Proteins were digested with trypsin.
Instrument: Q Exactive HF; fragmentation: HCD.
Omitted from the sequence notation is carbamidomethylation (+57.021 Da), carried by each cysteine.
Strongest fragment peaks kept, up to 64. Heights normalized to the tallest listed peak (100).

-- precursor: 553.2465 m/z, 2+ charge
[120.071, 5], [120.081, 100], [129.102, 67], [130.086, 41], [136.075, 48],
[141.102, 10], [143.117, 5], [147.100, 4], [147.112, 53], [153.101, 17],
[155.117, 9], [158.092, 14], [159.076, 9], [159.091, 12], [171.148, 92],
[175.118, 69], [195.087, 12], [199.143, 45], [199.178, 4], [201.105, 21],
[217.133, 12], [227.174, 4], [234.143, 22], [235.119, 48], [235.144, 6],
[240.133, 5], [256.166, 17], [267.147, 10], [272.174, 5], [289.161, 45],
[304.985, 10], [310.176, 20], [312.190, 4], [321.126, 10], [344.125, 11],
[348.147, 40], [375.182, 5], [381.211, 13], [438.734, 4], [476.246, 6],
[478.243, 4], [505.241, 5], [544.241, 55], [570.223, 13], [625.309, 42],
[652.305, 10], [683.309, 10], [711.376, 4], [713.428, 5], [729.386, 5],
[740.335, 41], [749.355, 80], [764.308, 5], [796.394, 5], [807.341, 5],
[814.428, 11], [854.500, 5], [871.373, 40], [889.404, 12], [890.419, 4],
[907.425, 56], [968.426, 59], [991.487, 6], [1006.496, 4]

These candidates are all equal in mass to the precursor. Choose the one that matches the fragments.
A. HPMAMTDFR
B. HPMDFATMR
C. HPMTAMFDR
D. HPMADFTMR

HPMDFATMR, candidate B. A count of matched b and y ions gives 5 for A, 7 for B, 5 for C and 5 for D.

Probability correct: 99%
Annotation:
  120.081 immonium F
  175.118 y1
  968.426 y8
  544.241 prec-H2O++
  235.119 b2
  625.309 y5
  740.335 y6
  871.373 y7
  348.147 b3-H2O
  158.092 y1-NH3
  344.125 internal PMD
  478.243 y4